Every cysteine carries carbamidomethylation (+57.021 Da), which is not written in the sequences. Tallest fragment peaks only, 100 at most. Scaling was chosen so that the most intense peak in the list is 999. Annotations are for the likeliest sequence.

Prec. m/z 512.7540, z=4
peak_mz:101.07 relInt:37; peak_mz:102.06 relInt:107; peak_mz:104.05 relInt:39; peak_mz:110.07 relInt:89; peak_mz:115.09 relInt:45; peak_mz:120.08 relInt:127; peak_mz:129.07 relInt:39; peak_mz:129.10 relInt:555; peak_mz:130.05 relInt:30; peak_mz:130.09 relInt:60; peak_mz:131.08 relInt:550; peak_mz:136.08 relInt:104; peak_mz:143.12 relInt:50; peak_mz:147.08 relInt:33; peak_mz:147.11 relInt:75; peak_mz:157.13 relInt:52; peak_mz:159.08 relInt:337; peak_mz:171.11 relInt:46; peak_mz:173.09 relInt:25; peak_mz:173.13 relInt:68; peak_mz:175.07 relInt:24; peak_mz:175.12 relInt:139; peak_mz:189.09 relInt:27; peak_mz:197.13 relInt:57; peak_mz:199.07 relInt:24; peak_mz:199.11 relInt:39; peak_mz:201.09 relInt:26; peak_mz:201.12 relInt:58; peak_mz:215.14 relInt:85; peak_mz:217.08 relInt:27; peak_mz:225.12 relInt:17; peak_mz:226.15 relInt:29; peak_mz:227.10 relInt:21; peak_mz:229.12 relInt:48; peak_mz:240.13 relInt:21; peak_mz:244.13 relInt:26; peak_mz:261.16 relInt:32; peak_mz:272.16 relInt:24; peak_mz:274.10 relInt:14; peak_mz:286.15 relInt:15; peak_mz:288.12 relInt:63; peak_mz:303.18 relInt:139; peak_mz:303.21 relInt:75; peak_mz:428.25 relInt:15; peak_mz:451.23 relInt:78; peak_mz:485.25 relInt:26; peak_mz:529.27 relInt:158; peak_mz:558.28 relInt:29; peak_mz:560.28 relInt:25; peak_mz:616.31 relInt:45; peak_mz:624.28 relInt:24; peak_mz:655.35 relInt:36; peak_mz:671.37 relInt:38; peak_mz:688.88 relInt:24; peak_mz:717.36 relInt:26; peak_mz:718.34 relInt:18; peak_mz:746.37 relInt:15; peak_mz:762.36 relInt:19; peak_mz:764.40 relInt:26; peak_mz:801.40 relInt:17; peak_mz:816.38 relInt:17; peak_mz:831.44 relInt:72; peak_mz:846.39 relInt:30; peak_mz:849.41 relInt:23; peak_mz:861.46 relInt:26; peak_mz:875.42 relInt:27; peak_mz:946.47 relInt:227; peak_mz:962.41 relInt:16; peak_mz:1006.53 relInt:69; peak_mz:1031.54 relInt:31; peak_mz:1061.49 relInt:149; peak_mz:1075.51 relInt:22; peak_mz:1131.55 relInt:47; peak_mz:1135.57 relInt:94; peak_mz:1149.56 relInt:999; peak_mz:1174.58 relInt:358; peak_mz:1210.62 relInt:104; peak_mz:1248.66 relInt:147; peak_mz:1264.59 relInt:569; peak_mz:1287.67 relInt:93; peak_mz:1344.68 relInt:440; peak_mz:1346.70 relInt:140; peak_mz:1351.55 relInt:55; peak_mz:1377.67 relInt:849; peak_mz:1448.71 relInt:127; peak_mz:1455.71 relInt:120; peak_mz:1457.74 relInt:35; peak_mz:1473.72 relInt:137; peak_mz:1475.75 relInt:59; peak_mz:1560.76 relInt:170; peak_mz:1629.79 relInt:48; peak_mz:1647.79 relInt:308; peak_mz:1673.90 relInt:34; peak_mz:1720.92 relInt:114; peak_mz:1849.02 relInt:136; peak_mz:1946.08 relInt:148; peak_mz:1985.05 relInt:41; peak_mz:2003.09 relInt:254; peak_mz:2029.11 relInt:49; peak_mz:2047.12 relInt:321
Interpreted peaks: 175.12 -> y1+ +R | 303.21 -> y2+ +K | 831.44 -> y6+ | 946.47 -> y7+ +D | 1061.49 -> y8+ +D | 1174.58 -> y9+ +L | 1344.68 -> y11+ +GI | 1473.72 -> y12+ +E | 1560.76 -> y13+ +S | 1647.79 -> y14+ +S | 159.08 -> b2+ +SA | 288.12 -> b3+ +E | 1455.71 -> y12-H2O+ | 1629.79 -> y14-H2O+ | 131.08 -> a2+ | 274.10 -> internal-SEG | 102.06 -> immonium E
Likeliest peptide: SAELSSEGILDDRNEEKR - 0.99
Mods: none; Formula: C82H138N26O35; Monoisotopic mass: 2046.9818 Da; Error: +2.5 ppm; Cleavages seen: 12 of 17; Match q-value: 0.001

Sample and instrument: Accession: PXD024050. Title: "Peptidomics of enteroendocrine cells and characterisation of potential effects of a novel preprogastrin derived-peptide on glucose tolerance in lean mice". The sample originates from Mus musculus. FACS-sorted cells or tissue homogenised in 6 M guanidine HCl, 80% acetonitrile precipitation, HLB µElution SPE, reduction and alkylation; nano-flow LC-MS/MS on Q Exactive Plus, data-dependent acquisition, PEAKS identification. No protease digestion was performed before the peptides were measured.